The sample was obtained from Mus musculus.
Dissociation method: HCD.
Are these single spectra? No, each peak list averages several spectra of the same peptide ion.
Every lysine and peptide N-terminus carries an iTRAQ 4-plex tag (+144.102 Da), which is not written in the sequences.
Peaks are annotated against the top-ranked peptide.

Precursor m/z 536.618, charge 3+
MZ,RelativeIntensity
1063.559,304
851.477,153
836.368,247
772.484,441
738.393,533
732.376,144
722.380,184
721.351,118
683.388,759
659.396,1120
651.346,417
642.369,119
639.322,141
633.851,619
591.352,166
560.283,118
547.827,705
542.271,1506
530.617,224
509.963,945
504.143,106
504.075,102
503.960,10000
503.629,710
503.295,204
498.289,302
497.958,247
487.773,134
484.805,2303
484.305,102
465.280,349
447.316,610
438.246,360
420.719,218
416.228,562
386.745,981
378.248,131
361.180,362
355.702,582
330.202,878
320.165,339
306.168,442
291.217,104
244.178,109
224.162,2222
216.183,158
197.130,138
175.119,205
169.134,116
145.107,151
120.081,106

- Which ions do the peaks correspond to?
  175.119 (y1), 447.316 (y2), 224.162 (y2++), 659.396 (y4), 330.202 (y4++), 772.484 (y5), 386.745 (y5++), 484.805 (y7++), 244.178 (b1), 416.228 (b3), 836.368 (b7), 642.369 (y4-NH3), 547.827 (y9-H3PO4++), 633.851 (y11-H3PO4++), 542.271 (b5-H3PO4), 639.322 (b6-H3PO4), 738.393 (b7-H3PO4), 851.477 (b8-H3PO4), 1063.559 (b10-H3PO4), 216.183 (a1), 503.960 (prec-H3PO4+++), 530.617 (prec-H2O+++), 169.134 (PV-CO internal), 197.130 (PV internal), 145.107 (cleaved tag)

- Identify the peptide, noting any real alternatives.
  VGDGS(ph)PVLPDKR
Assignment confidence: firm

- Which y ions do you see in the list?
  y1, y2, y4, y5 and y7.